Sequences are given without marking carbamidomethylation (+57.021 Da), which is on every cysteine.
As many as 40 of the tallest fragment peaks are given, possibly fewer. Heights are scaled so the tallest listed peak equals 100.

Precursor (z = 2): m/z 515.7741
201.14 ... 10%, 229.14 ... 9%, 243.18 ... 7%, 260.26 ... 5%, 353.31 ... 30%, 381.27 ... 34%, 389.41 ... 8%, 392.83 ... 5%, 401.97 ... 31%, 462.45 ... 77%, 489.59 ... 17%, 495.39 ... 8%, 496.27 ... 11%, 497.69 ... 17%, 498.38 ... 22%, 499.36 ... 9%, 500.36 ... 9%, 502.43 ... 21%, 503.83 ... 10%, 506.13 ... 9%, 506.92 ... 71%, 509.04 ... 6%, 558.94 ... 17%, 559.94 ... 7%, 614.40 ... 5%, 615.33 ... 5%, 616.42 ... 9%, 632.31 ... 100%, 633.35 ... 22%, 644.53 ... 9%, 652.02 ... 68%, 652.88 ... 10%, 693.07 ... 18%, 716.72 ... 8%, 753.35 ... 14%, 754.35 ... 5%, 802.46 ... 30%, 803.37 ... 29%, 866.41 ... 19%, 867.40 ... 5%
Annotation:
260.26: y2
389.41: y3
632.31: y5
802.46: y7
401.97: y7^2+
229.14: b2
243.18: y2-17
500.36: y4-17
615.33: y5-17
392.83: y7-18^2+
381.27: b4-18
496.27: b5-18
753.35: b7-18
866.41: b8-18
201.14: a2
506.92: precursor-18^2+
633.35: y5 isotope
Best candidate: EVGLDQELK (confident, 99%)
Calculated monoisotopic mass: 1029.5342 Da
Bond coverage: 4 of 8
Order not fixed by the main ion series: E1-V2, G3-L4, D5-Q6, L8-K9

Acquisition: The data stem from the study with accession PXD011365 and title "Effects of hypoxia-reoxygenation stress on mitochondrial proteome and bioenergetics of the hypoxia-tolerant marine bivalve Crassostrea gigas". In terms of species, the sample is from Magallana gigas. Sample conditions: material: gill mitochondria; extract: phosphoprotein-enriched mitochondrial proteins. Proteins were proteolysed with trypsin. Fragment masses are of low resolution, good to about 0.5 m/z.